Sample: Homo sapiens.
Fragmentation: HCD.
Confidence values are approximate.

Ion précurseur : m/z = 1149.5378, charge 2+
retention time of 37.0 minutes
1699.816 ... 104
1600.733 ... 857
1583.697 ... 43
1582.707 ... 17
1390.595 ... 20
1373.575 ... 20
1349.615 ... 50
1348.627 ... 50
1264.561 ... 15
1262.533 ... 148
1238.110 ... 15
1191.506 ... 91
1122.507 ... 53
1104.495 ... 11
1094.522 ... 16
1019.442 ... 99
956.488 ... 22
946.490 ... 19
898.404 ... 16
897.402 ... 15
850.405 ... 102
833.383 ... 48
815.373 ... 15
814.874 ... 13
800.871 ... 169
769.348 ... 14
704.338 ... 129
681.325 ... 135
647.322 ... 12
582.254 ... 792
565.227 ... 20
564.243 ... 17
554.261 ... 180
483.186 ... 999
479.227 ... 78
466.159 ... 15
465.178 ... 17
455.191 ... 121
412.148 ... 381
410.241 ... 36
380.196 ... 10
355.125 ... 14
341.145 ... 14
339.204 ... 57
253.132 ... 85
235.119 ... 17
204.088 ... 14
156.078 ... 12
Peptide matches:
1. QENGAVVPLQAGDGEEGPAPEPH 0.99
Mods: none | Precursor error: +2.2 ppm | From protein: Proline-rich transmembrane protein 2 (PRRT2, Q7Z6L0) | Position in protein: 179-201 | Measured neutral mass: 2297.061 Da | Order not fixed by the main ion series: Q1-V6, P8-L9, G12-D13, G14-E15, P18-A19, P20-E21
Ion assignments: [(156.078, "y1"), (253.132, "y2"), (479.227, "y4"), (647.322, "y6"), (704.338, "y7"), (833.383, "y8"), (1019.442, "y10"), (1191.506, "y12"), (1262.533, "y13"), (1390.595, "y14"), (1600.733, "y16"), (800.871, "y16(2+)"), (1699.816, "y17"), (850.405, "y17(2+)"), (235.119, "y2-H2O"), (815.373, "y8-H2O"), (1373.575, "y14-NH3"), (1582.707, "y16-H2O"), (1583.697, "y16-NH3"), (355.125, "b3-NH3"), (412.148, "b4-NH3"), (483.186, "b5-NH3"), (582.254, "b6-NH3"), (681.325, "b7-NH3"), (339.204, "internal PLQ"), (410.241, "internal PLQA")]